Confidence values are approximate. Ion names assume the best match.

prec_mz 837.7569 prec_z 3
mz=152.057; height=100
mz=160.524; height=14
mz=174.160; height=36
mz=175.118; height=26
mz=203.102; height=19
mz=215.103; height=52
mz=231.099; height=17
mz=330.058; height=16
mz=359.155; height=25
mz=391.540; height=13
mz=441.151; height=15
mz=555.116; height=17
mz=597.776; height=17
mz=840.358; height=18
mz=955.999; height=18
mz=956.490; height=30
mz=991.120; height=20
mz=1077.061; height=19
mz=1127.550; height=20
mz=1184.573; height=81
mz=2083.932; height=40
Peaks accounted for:
ion	m/z
y(1) +R	175.118
y(10)	1127.550
y(11) +G	1184.573
y(17)^2+	955.999
y(19)^2+ +IE	1077.061
b(2) +TE	231.099
b(3) +Q	359.155
a(2)	203.102
First choice: TEQIEYSLLHIGPPC(+57.02)STPEALR [90%]
Modified residues: carbamidomethylation on C15
Molecular formula: C110H175N29O36S
Monoisotopic mass: 2510.2475 Da
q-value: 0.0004
Protein match: FAD/NAD(P)-binding domain-containing protein (sqrd-1, O62133)
Location: 305-326
Organism: Caenorhabditis elegans
Observed mass: 2510.249 Da
Order not shown by the fragments: T1-E2, I4-E5, Y6-I11, P13-L21

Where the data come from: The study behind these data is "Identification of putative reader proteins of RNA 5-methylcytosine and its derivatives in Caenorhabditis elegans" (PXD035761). Sampled organism(s): Caenorhabditis elegans. Proteins were proteolysed with trypsin. Tandem mass spectra were obtained on Q Exactive. Where isotope peaks gave a fragment's charge, it was converted to its singly charged m/z.